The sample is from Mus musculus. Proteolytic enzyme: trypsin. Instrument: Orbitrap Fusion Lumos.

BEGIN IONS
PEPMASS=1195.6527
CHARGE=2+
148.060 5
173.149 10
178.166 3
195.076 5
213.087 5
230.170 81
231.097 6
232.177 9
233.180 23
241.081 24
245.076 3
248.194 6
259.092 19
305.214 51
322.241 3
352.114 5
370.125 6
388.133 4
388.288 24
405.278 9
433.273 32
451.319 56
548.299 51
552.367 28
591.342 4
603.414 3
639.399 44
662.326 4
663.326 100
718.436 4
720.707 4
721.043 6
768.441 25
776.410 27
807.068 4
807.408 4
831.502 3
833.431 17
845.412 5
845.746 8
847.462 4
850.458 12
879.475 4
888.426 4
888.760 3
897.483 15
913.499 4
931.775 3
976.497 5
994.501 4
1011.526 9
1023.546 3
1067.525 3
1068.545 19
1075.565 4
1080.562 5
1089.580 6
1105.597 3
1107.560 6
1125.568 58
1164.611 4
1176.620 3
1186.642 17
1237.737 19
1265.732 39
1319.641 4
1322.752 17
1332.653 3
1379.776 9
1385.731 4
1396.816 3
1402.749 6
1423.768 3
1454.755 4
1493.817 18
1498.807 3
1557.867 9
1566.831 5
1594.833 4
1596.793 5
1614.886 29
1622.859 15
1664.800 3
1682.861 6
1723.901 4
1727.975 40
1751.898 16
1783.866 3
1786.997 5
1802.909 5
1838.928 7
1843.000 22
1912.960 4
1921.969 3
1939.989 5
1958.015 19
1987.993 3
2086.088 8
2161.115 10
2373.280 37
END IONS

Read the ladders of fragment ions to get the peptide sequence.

Precursor neutral mass is 2389.291 Da (m/z 1195.6527, charge state 2+).

Reading the y ions from the C-terminus, with water plus a proton (19.018) as the start:
y1 451.319: +432.301 = K(+304.21)
y2 552.367: +101.048 = T
y3 639.399: +87.032 = S
y4 768.441: +129.042 = E
y5 897.483: +129.042 = E
y6 1011.526: +114.043 = N
y7 1068.545: +57.019 = G
y8 1125.568: +57.023 = G
y9 1557.867: +432.299 = K(+304.21)
y10 1614.886: +57.019 = G
y11 1727.975: +113.089 = L/I
y12 1843.000: +115.025 = D
y13 1958.015: +115.015 = D
End of the y ladder to MH+: 432.28 = Q with the terminal +304.21

b ladder from the N-terminus, baseline proton = 1.007:
b1 433.273: +432.266 = Q with the terminal +304.21
b2 548.299: +115.026 = D
b3 663.326: +115.027 = D
b4 776.410: +113.084 = L/I
b5 833.431: +57.021 = G
b6 1265.732: +432.301 = K(+304.21)
b7 1322.752: +57.020 = G
b8 1379.776: +57.024 = G
b9 1493.817: +114.041 = N
b10 1622.859: +129.042 = E
b11 1751.898: +129.039 = E
b12 1838.928: +87.030 = S
b13 1939.989: +101.061 = T
What is left from the last b ion to MH+ less water: 432.30 = K(+304.21)

The peptide comes out as [TMTpro]-QDDLGK[TMTpro]GGNEESTK[TMTpro], calculated mass 2389.291 Da. The mass differences alone cannot distinguish L from I.

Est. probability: 99%
Interpreted peaks: y1 (451.319), y2 (552.367), y3 (639.399), y4 (768.441), y5 (897.483), y6 (1011.526), y7 (1068.545), y8 (1125.568), y9 (1557.867), y10 (1614.886), y11 (1727.975), y12 (1843.000), y13 (1958.015), b1 (433.273), b2 (548.299), b3 (663.326), b4 (776.410), b5 (833.431), b6 (1265.732), b7 (1322.752), b8 (1379.776), b9 (1493.817), b10 (1622.859), b11 (1751.898), b12 (1838.928), b13 (1939.989), y5-18 (879.475), y6-17 (994.501), y8-18 (1107.560), y12-17^2 (913.499), b13-18 (1921.969), a1 (405.278), a6 (1237.737), a11 (1723.901), parent-18^2 (1186.642), internal-EE-28 (231.097), internal-EE-18 (241.081), internal-EE (259.092), internal-LGK[TMTpro] (603.414), internal-DLGK[TMTpro] (718.436), cleaved tag (305.214)